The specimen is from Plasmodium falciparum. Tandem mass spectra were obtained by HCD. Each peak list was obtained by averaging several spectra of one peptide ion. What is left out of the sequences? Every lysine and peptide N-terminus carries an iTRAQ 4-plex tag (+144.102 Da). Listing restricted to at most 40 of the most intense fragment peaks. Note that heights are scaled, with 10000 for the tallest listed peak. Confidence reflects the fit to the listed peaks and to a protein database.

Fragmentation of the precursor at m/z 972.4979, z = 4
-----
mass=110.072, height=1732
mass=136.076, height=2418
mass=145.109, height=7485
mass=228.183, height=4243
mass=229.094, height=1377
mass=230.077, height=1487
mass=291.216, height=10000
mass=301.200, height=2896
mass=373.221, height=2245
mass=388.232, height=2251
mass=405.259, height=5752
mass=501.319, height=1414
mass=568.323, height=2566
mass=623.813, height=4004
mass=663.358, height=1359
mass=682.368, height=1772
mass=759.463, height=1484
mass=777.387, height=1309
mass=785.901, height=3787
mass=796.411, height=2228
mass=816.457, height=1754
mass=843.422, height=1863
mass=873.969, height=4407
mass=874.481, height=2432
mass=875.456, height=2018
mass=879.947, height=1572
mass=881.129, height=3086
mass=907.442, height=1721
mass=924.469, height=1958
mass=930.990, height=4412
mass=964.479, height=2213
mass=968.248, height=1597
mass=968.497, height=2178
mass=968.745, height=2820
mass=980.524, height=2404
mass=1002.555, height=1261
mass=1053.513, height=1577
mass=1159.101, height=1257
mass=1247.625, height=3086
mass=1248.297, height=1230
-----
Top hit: IDKNNEEDIKDNVIEDMNKEQNNYNK [0.99]
Elemental formula: C150[13C]15H268N43[15N]5O57S
Calculated mass: 3885.9624 Da
Backbone bonds with an ion: 18 of 25
Fragment assignments:
y1	291.216
y2	405.259
y3	568.323
y4	682.368
y5	796.411
y6	924.469
y7	1053.513
y8 2+	663.358
y10 2+	785.901
y11 2+	843.422
y13 2+	964.479
y18 3+	881.129
b2	373.221
b4	759.463
b6	1002.555
b8 2+	623.813
b10 2+	816.457
b11 2+	873.969
b12 2+	930.990
b13 2+	980.524
b16 2+	1159.101
y2-NH3	388.232
y6-NH3	907.442
y10-NH3 2+	777.387
precursor-NH3 4+	968.248
internal NN	229.094
internal DN	230.077
internal DIK	501.319
imm Y	136.076
tag ion	145.109
b11 2+ M+1	874.481
precursor-NH3 4+ M+1	968.497
precursor-NH3 4+ M+2	968.745